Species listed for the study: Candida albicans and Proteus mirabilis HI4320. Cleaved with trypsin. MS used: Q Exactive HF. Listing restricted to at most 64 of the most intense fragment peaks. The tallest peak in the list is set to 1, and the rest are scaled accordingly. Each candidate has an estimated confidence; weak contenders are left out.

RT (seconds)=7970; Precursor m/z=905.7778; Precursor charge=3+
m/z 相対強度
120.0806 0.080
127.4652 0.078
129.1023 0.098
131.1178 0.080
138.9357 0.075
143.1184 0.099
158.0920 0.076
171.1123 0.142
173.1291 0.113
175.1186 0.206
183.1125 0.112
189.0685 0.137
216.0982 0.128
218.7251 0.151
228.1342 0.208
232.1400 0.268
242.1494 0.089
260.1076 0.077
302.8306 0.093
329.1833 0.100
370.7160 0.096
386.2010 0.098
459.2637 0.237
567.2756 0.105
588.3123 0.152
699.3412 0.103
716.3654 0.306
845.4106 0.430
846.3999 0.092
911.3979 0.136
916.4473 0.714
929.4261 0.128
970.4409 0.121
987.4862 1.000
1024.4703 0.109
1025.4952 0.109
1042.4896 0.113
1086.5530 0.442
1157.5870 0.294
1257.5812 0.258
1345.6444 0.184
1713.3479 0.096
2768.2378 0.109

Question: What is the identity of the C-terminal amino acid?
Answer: It is arginine (R).

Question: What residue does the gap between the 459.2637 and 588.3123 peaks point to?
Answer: For a gap of 129.0486, the match is glutamate (E), with residue mass 129.0426.

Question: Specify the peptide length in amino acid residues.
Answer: Peptide length = 27 residues.

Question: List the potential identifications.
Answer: LC[+57.0215]VGHSSTSISAGLGMAVAAEQENLGR (prob. 0.99)

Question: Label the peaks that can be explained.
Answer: 143.1184 = internal GL-CO, 158.0920 = y1-NH3+, 171.1123 = internal GL, 175.1186 = y1+, 189.0685 = internal GM, 216.0982 = internal SAG, 228.1342 = internal NL, 232.1400 = y2+, 242.1494 = internal AGL, 260.1076 = internal C[+57.0215]V, 329.1833 = internal ISAG, 459.2637 = y4+, 567.2756 = b5+, 588.3123 = y5+, 699.3412 = y6-NH3+, 716.3654 = y6+, 845.4106 = y7+, 911.3979 = b9-H2O+, 916.4473 = y8+, 929.4261 = b9+, 970.4409 = y9-NH3+, 987.4862 = y9+, 1024.4703 = b10-H2O+, 1042.4896 = b10+, 1086.5530 = y10+, 1157.5870 = y11+, 1257.5812 = b13+, 1345.6444 = y13+

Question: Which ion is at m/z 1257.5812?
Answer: m/z: 1257.5812 | Ion: b13+ | Description: the first 13 residues (LCVGHSSTSISAG), charge 1+

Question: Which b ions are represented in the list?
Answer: b5, b9, b10 and b13.